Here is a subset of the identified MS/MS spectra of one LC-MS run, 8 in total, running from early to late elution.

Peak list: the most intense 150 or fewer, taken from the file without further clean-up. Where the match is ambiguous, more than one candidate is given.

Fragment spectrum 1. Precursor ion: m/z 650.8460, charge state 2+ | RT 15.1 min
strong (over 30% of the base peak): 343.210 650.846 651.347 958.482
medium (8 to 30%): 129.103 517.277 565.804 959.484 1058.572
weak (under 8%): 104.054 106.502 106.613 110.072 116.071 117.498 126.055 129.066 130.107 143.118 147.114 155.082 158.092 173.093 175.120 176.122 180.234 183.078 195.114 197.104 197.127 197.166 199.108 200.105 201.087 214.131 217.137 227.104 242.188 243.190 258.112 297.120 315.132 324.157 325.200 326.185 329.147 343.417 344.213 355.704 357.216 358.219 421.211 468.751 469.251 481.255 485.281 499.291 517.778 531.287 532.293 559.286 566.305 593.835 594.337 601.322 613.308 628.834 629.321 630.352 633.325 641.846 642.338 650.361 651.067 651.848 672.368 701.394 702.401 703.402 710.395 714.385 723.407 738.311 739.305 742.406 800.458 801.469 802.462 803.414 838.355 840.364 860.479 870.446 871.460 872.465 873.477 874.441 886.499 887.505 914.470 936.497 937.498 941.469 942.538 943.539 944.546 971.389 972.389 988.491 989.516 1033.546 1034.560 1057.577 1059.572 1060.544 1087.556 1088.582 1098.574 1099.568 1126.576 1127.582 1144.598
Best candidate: GRVNAMITDPAR - 0.99
Mods: none
Molecular formula: C53H93N19O17S
Monoisotopic mass: 1299.6718 Da
Measured neutral mass: 1299.677 Da
Fragment ions: immonium M = 104.054, y1-NH3 = 158.092, y1 = 175.120, y1 13C = 176.122, b2-NH3 = 197.104, b2 = 214.131, y3-H2O = 325.200, y3-NH3 = 326.185, y3 = 343.210, y3 13C = 344.213, b5-NH3 = 481.255, y5 = 559.286, a6 = 601.322, b6 = 629.321, precursor-H2O^2+ = 641.846, precursor-NH3^2+ = 642.338, precursor^2+ = 650.846, precursor^2+ 13C = 651.347, precursor^2+ 13C2 = 651.848, y6 = 672.368, b7 = 742.406, y7 = 803.414, y8 = 874.441, b9 = 958.482, b9 13C = 959.484, y9 = 988.491, y10 = 1087.556, a11 = 1098.574, a11 13C = 1099.568, b11 = 1126.576, b11 13C = 1127.582
Likely also present: LKDAAVAVVQER, 2+, precursor 649.88. Ions: b2 = 242.188, b3 = 357.216, b5 = 499.291, y4 = 531.287, y6 = 701.394, y9 = 942.538

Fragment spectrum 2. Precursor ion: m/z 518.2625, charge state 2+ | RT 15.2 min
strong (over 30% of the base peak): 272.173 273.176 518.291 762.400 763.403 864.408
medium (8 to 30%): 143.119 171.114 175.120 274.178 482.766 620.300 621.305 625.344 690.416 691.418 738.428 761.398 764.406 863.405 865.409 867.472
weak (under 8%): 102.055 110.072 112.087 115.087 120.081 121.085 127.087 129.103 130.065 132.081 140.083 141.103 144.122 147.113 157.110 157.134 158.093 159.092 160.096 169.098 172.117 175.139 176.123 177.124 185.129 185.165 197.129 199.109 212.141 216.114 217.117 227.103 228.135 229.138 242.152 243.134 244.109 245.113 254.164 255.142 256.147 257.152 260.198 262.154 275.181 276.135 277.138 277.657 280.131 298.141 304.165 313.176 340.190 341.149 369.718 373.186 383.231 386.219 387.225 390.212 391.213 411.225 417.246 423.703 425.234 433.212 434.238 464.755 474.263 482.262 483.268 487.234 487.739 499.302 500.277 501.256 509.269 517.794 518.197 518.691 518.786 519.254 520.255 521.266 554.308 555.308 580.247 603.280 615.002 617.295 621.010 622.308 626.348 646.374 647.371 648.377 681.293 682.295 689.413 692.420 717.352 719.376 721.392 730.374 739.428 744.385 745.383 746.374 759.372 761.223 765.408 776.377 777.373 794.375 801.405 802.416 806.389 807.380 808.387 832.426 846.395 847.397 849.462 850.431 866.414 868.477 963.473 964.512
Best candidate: GIAITM[Oxidation]EER - 0.90
Mods: oxidation on M6
Molecular formula: C42H74N12O16S
Monoisotopic mass: 1034.5066 Da
Measured neutral mass: 1034.510 Da
Fragment ions: immonium E = 102.055, immonium R-NH3 = 112.087, a2 = 143.119, a2 13C = 144.122, y1-H2O = 157.110, y1-NH3 = 158.093, b2 = 171.114, b2 13C = 172.117, y1 = 175.120, y1 13C = 176.123, b3 = 242.152, y2 = 304.165, y5^2+ = 341.149, y3 = 433.212, y4 = 580.247, y5-CH4SO = 617.295, y5 = 681.293, y5 13C = 682.295, y6-CH4SO = 730.374, y6-H2O = 776.377, y6 = 794.375

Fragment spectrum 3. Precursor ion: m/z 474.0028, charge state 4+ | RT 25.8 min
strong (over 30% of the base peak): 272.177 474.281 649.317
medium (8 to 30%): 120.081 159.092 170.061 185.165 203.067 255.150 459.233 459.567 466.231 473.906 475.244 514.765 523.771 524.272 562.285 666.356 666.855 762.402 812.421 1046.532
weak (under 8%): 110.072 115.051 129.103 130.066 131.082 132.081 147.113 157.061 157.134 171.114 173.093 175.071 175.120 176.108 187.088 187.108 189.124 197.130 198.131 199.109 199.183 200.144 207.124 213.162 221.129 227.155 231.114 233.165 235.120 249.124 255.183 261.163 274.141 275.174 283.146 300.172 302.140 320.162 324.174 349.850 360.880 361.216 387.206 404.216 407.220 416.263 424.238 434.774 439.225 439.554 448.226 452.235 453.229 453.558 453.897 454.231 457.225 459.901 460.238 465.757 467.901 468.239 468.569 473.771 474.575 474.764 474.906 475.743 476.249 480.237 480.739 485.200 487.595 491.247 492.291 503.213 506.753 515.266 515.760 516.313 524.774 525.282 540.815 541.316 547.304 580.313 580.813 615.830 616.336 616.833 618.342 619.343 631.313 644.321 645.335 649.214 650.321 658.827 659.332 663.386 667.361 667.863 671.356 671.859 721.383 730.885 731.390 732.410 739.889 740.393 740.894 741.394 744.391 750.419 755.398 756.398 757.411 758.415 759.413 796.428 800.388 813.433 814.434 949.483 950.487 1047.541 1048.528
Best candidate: SDVIFTALPHGHAMAVAR - 0.99
Mods: none
Molecular formula: C84H133N25O23S
Monoisotopic mass: 1891.9727 Da
Measured neutral mass: 1891.982 Da
Fragment ions: immonium H = 110.072, immonium F = 120.081, a2 = 175.071, y1 = 175.120, b2 = 203.067, a3 = 274.141, int. FTA = 320.162, y4 = 416.263, y10^2+ = 523.771, y10^2+ 13C = 524.272, y10^2+ 13C2 = 524.774, y5 = 547.304, b5 = 562.285, y11^2+ = 580.313, y11^2+ 13C = 580.813, y12^2+ = 615.830, y12^2+ 13C = 616.336, y12^2+ 13C2 = 616.833, y6 = 618.342, y6 13C = 619.343, y13^2+ = 666.356, y13^2+ 13C = 666.855, y13^2+ 13C2 = 667.361, y13^2+ 13C3 = 667.863, y14-H2O^2+ = 730.885, y14-H2O^2+ 13C = 731.390, y14^2+ = 739.889, y14^2+ 13C = 740.393, y14^2+ 13C2 = 740.894, y14^2+ 13C3 = 741.394, y7 = 755.398, y7 13C = 756.398, y15^2+ = 796.428, y8 = 812.421, y9 = 949.483, y9 13C = 950.487, y10 = 1046.532, y10 13C = 1047.541

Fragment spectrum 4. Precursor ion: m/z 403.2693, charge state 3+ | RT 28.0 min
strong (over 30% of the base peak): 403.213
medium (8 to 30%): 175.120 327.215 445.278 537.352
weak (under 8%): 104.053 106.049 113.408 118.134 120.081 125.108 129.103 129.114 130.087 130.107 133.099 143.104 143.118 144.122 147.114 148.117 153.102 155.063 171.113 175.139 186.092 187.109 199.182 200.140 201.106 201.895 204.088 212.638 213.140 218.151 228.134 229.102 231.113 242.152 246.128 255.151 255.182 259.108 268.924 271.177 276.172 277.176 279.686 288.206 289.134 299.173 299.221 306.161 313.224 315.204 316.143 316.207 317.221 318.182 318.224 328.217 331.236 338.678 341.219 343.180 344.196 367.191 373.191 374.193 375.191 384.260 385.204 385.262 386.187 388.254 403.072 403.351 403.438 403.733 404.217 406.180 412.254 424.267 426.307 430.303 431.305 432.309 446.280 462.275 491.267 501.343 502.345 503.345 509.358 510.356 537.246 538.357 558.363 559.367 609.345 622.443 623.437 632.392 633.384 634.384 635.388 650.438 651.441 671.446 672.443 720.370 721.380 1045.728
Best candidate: RAVPILLGGLAK - 0.99
Mods: none
Molecular formula: C56H102N16O13
Monoisotopic mass: 1206.7812 Da
Measured neutral mass: 1206.786 Da
Fragment ions: y1-H2O = 129.103, a1 = 129.114, y1-NH3 = 130.087, y1-H2O 13C = 130.107, y1 = 147.114, y1 13C = 148.117, y2-H2O = 200.140, b4^2+ = 212.638, b4^2+ 13C = 213.140, y2 = 218.151, int. LGG = 228.134, int. GLA = 242.152, y6^2+ = 279.686, int. GGLA = 299.173, a3 = 299.221, y3-H2O = 313.224, b3 = 327.215, b3 13C = 328.217, y3 = 331.236, int. LLGG = 341.219, y8-NH3^2+ = 384.260, y4 = 388.254, b4 = 424.267, y5 = 445.278, y5 13C = 446.280, a5 = 509.358, b5 = 537.352, b5 13C = 538.357, y6 = 558.363, y6 13C = 559.367, a6 = 622.443, b6 = 650.438, b6 13C = 651.441, y7 = 671.446, y7 13C = 672.443

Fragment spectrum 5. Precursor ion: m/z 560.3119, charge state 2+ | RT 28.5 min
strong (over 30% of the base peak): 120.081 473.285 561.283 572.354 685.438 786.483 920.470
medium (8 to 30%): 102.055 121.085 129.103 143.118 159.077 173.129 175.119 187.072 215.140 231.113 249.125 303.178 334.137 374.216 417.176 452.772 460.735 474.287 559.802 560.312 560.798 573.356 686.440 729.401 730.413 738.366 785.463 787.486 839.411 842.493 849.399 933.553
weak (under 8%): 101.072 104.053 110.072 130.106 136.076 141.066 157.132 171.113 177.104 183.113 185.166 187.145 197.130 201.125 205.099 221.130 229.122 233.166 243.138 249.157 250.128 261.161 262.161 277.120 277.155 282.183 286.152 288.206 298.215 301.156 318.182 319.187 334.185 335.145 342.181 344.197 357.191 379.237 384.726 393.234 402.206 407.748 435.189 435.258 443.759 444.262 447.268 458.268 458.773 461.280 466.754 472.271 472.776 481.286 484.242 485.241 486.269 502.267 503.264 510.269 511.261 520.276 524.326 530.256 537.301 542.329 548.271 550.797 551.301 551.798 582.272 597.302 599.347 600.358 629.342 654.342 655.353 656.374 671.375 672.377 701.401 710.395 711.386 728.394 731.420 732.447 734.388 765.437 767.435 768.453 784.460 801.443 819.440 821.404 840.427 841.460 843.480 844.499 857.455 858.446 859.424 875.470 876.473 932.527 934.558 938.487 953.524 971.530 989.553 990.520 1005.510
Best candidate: GEFTLVVAGAR - 0.99
Mods: none
Molecular formula: C50H82N14O15
Monoisotopic mass: 1118.6084 Da
Measured neutral mass: 1118.609 Da
Fragment ions: immonium E = 102.055, immonium F = 120.081, immonium F 13C = 121.085, int. VA-CO = 143.118, a2 = 159.077, int. VA = 171.113, y1 = 175.119, b2 = 187.072, int. TL-CO = 187.145, int. TL-H2O = 197.130, int. TL = 215.140, int. FT-CO = 221.130, int. FT-H2O = 231.113, int. FT = 249.125, int. FT 13C = 250.128, int. EF = 277.120, y3-NH3 = 286.152, y3 = 303.178, b3 = 334.137, y4-NH3 = 357.191, y4 = 374.216, b4-H2O = 417.176, b4 = 435.189, int. FTLV = 461.280, y5 = 473.285, y5 13C = 474.287, a5 = 520.276, b5 = 548.271, precursor^2+ = 560.312, y6 = 572.354, y6 13C = 573.356, y7 = 685.438, y7 13C = 686.440, b7-H2O = 728.394, y8 = 786.483, y8 13C = 787.486, y9 = 933.553, y9 13C = 934.558

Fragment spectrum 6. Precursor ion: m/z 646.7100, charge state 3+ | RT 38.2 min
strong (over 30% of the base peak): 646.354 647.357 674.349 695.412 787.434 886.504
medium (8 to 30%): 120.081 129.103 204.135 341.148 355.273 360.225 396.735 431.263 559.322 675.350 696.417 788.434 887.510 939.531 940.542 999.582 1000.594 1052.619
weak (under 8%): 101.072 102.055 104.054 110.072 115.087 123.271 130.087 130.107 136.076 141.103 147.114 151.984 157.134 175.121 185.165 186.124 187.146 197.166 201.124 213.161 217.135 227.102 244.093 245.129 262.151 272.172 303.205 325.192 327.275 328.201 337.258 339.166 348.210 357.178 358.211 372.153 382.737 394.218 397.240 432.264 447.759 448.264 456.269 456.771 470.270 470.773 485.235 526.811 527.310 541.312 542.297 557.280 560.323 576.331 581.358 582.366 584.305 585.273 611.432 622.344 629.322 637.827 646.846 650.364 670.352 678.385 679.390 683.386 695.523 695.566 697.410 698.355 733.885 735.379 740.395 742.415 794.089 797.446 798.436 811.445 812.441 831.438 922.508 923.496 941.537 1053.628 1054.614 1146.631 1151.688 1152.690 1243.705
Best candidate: KILPENPFIVLDQAGVGK - 0.99
Mods: none
Molecular formula: C90H148N22O25
Monoisotopic mass: 1937.0986 Da
Measured neutral mass: 1937.108 Da
Fragment ions: immonium Q = 101.072, immonium E = 102.055, immonium F = 120.081, y1-H2O = 129.103, y1-NH3 = 130.087, y1-H2O 13C = 130.107, y1 = 147.114, int. IV-CO = 185.165, y2-H2O = 186.124, y2 = 204.135, int. IV = 213.161, int. PF-CO = 217.135, int. PE = 227.102, int. EN = 244.093, int. PF = 245.129, y3 = 303.205, a3 = 327.275, b3-H2O = 337.258, int. PEN = 341.148, b6^2+ = 348.210, b3 = 355.273, int. LDQ = 357.178, y4 = 360.225, int. DQAG = 372.153, y8^2+ = 394.218, b7^2+ = 396.735, b7^2+ 13C = 397.240, y5 = 431.263, y5 13C = 432.264, b8^2+ = 470.270, b8^2+ 13C = 470.773, b9^2+ = 526.811, b9^2+ 13C = 527.310, y6-NH3 = 542.297, y6 = 559.322, y6 13C = 560.323, y7 = 674.349, y7 13C = 675.350, b6-NH3 = 678.385, b6-NH3 13C = 679.390, b6 = 695.412, b6 13C = 696.417, int. PENPFI = 698.355, y8 = 787.434, y8 13C = 788.434, y9 = 886.504, y9 13C = 887.510, b8-NH3 = 922.508, b8 = 939.531, b8 13C = 940.542, b8 13C2 = 941.537, y10 = 999.582, y10 13C = 1000.594, b9 = 1052.619, b9 13C = 1053.628, b10 = 1151.688, b10 13C = 1152.690, y12 = 1243.705

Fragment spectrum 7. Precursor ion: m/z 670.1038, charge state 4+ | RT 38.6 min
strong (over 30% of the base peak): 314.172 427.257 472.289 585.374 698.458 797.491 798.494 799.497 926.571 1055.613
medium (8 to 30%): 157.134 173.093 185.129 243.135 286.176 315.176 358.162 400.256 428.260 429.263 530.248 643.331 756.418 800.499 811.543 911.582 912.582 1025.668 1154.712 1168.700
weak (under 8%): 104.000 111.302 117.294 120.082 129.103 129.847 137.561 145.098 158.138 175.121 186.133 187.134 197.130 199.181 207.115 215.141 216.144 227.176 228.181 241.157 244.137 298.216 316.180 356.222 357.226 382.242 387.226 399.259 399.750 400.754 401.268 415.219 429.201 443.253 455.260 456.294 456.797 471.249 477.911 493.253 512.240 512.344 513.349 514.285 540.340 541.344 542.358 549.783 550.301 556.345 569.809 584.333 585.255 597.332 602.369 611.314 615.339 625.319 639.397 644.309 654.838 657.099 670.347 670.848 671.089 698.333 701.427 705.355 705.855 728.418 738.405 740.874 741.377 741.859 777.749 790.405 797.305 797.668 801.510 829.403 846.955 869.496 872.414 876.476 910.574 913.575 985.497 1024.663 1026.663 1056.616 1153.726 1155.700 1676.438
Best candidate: TGEDREIAILVATSGDTGKAALEGFR - 0.90
Mods: none
Molecular formula: C114H189N33O41
Monoisotopic mass: 2676.3719 Da
Measured neutral mass: 2676.386 Da
Fragment ions: immonium F = 120.082, y1 = 175.121, b9^2+ = 493.253, y12^2+ = 611.314, y13^2+ = 654.838, y14^2+ = 705.355, y14^2+ 13C = 705.855, y15^2+ = 740.874, y15^2+ 13C = 741.377, y16^2+ = 790.405, y17^2+ = 846.955, b8 = 872.414, b9 = 985.497
Likely also present: ALEIIPVEVVVR, 2+, precursor 668.92. Ions: b2 = 185.129, b3 = 314.172, b4 = 427.257, b5 = 540.340, y7 = 797.491, y8 = 910.574

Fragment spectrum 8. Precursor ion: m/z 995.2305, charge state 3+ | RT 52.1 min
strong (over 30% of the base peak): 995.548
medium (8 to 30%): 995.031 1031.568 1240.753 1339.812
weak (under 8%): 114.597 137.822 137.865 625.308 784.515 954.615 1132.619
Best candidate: KEFGYPPLVTPSSQIVGTQAVLNVLLGR - 0.90
Mods: none
Molecular formula: C137H223N35O39
Monoisotopic mass: 2982.6542 Da
Measured neutral mass: 2982.670 Da
Fragment ions: b5 = 625.308, y7 = 784.515, y9 = 954.615, b9 = 1031.568, b10 = 1132.619, y12 = 1240.753, y13 = 1339.812

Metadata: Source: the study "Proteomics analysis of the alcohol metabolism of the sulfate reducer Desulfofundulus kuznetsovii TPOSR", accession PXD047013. Origin (species): Desulfofundulus sp. TPOSR. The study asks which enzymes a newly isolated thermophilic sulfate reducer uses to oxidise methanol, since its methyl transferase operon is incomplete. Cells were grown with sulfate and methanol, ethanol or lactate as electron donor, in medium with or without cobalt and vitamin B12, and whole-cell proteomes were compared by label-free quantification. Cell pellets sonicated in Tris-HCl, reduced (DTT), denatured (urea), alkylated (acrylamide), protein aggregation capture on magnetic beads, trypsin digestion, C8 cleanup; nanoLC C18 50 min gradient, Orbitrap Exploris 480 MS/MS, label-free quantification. Sample details: strain: TPOSR (DSM 110707); genome: GCF_011393055.1; material: cells; treatment: lactate (20 mM) as electron donor; time: mid-exponential phase. Proteins were cut into peptides with trypsin. Instrument and fragmentation method: Orbitrap Exploris 480, HCD.